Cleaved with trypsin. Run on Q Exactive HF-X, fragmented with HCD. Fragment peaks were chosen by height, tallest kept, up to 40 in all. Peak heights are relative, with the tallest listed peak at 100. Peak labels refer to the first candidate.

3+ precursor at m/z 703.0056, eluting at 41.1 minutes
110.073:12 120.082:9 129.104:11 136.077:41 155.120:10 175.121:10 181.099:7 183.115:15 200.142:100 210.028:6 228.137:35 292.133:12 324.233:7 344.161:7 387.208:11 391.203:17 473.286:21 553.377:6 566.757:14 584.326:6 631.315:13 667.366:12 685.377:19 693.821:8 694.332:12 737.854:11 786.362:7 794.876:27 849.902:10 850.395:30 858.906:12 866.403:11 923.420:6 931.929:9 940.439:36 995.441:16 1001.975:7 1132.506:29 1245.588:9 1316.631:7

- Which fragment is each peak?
  175.12,y1
866.40,y6
995.44,y7
1132.51,y8
566.76,y8++
1245.59,y9
1316.63,y10
694.33,y11++
737.85,y12++
794.88,y13++
858.91,y14++
940.44,y15++
228.14,b2
391.20,b3
786.36,y13-NH3++
849.90,y14-H2O++
850.40,y14-NH3++
931.93,y15-NH3++
200.14,a2
292.13,int. YQ
344.16,int. NSAA
110.07,H immonium
136.08,Y immonium

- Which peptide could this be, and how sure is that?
  NLYQNSAAIHENNWNYR
Posterior probability: 99%

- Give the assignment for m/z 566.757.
  It is y8++ at m/z 566.757: the last 8 residues (HENNWNYR), charge 2+.

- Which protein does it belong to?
  Phosphoglycerate dehydrogenase (KII88_07140, A0AB35G0J6, Leuconostoc gelidum), residues 115 to 131.